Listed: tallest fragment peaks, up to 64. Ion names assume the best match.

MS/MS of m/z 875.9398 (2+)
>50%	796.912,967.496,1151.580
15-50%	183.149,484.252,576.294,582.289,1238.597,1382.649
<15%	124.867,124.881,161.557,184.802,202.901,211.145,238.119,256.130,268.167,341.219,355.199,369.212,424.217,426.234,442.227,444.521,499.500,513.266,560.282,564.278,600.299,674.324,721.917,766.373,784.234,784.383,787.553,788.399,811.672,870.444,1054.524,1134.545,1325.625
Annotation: 560.282 [y6], 674.324 [y7 +N], 870.444 [y9 +PV], 967.496 [y10 +P], 484.252 [y10^2], 1054.524 [y11 +S], 1151.580 [y12 +P], 576.294 [y12^2], 1238.597 [y13 +S], 1325.625 [y14 +S], 1382.649 [y15 +G], 796.912 [y17^2 +PI], 256.130 [b3 +ASP], 369.212 [b4 +I], 426.234 [b5 +G], 513.266 [b6 +S], 600.299 [b7 +S], 784.383 [b9 +PS], 1134.545 [y12-17], 788.399 [y17-17^2], 238.119 [b3-18], 582.289 [b7-18], 766.373 [b9-18], 341.219 [a4], 183.149 [int PI-28], 211.145 [int PI], 268.167 [int PIG], 355.199 [int SPIG], 442.227 [int PIGSS]
Assignment: ASPIGSSPSPPVNGGNNAK
ID confidence: 99%
Not ruled out: none in contention
Mods: none | Molecular formula: C73H119N23O27 | Calculated mass: 1749.8646 Da | Error: +0.3 ppm | Explained intensity: 86% | Bond coverage: 11 of 18 | Protein: Trinucleotide repeat-containing gene 6B protein (TNRC6B, Q9UPQ9) | Taxon: Homo sapiens

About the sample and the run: The sample was taken from Homo sapiens. These are HCD spectra.